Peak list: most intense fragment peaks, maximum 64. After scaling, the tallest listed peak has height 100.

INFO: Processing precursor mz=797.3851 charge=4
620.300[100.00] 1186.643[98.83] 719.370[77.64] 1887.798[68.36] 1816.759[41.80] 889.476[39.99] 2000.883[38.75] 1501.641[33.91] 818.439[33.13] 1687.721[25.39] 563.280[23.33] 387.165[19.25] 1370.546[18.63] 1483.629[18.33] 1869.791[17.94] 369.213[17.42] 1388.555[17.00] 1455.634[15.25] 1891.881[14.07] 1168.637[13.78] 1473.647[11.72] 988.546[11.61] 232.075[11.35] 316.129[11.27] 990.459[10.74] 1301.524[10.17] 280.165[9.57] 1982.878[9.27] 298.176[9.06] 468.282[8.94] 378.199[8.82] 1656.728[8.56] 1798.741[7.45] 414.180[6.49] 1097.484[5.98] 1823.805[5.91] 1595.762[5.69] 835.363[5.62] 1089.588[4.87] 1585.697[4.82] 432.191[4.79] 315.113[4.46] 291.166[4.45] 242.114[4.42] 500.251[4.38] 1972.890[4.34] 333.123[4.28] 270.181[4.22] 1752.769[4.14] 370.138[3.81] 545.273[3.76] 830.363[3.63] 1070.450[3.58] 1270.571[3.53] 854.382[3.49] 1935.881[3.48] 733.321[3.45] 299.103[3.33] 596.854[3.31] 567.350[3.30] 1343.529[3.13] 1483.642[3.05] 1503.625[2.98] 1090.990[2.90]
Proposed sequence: AC[Carbamidomethyl]TVLGDHGGEGM[Oxidation]SLWEALPTVAVVGGQSSGK
ID confidence: 0.99
Could also be: nothing close
Modified residues: carbamidomethylation on C2 and oxidation on M13
Elemental formula: C135H216N38O47S2
Error: -0.3 ppm
Explained intensity: 89%
Cleavages seen: 21 of 31
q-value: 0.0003
From protein: Phragmoplastin DRP1C (DRP1C, Q8LF21)
Organism: Arabidopsis thaliana
Precursor neutral mass: 3185.511 Da
Order not shown by the fragments: A1-C2, G6-H8, G9-M13, G27-Q28, S30-K32
Interpreted peaks: y(3) (291.166) | y(4) (378.199) | y(6) (563.280) | y(7) (620.300) | y(8) (719.370) | y(9) (818.439) | y(10) (889.476) | y(11) (988.546) | y(12) (1089.588) | y(13) (1186.643) | b(2) (232.075) | b(3) (333.123) | b(4) (432.191) | b(5) (545.273) | b(8) (854.382) | b(13) (1301.524) | b(14) (1388.555) | b(15) (1501.641) | b(16) (1687.721) | b(17) (1816.759) | b(18) (1887.798) | b(19) (2000.883) | y(13)-H2O (1168.637) | b(3)-H2O (315.113) | b(4)-H2O (414.180) | b(14)-H2O (1370.546) | b(15)-H2O (1483.629) | b(16)-H2O 2+ (835.363) | b(17)-CH4SO (1752.769) | b(17)-H2O (1798.741) | b(18)-CH4SO (1823.805) | b(18)-H2O (1869.791) | b(19)-H2O (1982.878) | b(21)-H2O 2+ (1090.990) | a(15) (1473.647) | a(19) (1972.890) | VLG internal (270.181) | PTV-H2O internal (280.165) | PTV internal (298.176) | WE internal (316.129) | PTVA internal (369.213) | WEA internal (387.165) | PTVAV internal (468.282) | LWEA internal (500.251) | PTVAVV internal (567.350)

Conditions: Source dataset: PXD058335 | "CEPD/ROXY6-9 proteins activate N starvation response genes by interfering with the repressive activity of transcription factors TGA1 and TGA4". The sample is from Arabidopsis thaliana. Recorded for this sample: strain: Col-0; material: root; treatment: biotin 150 µM, 1 h; extract: streptavidin pull-down of biotinylated proteins. enzyme=trypsin. Spectra were acquired on Q Exactive HF. These are deconvoluted peaks, so an ion of higher charge, the precursor included, can appear at its 1+ m/z.